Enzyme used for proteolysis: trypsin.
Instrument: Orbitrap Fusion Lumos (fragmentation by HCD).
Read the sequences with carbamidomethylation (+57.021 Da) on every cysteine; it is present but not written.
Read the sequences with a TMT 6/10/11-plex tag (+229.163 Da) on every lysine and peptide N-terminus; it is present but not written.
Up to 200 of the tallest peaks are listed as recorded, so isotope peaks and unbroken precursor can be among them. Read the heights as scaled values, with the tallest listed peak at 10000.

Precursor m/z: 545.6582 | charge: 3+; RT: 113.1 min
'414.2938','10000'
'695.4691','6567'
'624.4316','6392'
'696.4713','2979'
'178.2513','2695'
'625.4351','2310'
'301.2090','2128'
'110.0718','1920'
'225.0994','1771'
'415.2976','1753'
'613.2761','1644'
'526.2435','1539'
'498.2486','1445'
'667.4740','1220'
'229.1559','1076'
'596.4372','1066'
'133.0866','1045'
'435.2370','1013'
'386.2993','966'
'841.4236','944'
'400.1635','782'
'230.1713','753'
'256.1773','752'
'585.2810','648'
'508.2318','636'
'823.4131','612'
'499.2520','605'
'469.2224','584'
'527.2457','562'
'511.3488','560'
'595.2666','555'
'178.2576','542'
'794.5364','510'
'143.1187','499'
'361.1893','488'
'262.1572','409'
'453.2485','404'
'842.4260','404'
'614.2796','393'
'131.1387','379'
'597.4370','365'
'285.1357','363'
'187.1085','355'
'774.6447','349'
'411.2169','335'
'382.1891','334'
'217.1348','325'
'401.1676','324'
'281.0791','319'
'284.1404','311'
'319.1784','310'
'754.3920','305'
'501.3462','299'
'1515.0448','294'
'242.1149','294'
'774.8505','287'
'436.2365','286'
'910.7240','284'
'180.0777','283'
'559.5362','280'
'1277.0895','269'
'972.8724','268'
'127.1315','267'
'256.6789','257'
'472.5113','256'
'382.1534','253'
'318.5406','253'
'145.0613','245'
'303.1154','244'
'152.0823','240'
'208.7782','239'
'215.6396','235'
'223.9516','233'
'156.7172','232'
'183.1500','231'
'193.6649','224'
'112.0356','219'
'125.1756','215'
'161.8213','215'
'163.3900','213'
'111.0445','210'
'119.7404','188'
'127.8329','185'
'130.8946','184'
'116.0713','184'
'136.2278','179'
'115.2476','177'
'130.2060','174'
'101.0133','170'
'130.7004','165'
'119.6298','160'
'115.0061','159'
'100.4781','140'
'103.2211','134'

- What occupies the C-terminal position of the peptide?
  Residue: leucine or isoleucine (L/I).

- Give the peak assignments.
  y2: 229.1559
y4: 453.2485
y7: 754.3920
y8: 841.4236
b1: 301.2090
b2: 414.2938
b3: 511.3488
b4: 624.4316
b5: 695.4691
b6: 794.5364
y4-H2O: 435.2370
y8-H2O: 823.4131
a2: 386.2993
a4: 596.4372
a5: 667.4740
int(SG): 145.0613
int(VS): 187.1085
int(HS): 225.0994
int(SGP): 242.1149
int(FH): 285.1357
int(PFH): 382.1891
int(PFHS): 469.2224
imm. H: 110.0718
intact tag: 230.1713
reporter ion: 127.1315
reporter ion: 131.1387
b2 M+1: 415.2976
y4-H2O M+1: 436.2365
a4 M+1: 597.4370
b4 M+1: 625.4351
b5 M+1: 696.4713
y8 M+1: 842.4260

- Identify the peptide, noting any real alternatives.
  ALPLAVSGPFHSPL (0.99)

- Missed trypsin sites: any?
  Zero missed sites.

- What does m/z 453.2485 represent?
  The ion y4 accounts for m/z 453.2485: the last 4 residues (HSPL), charge 1+.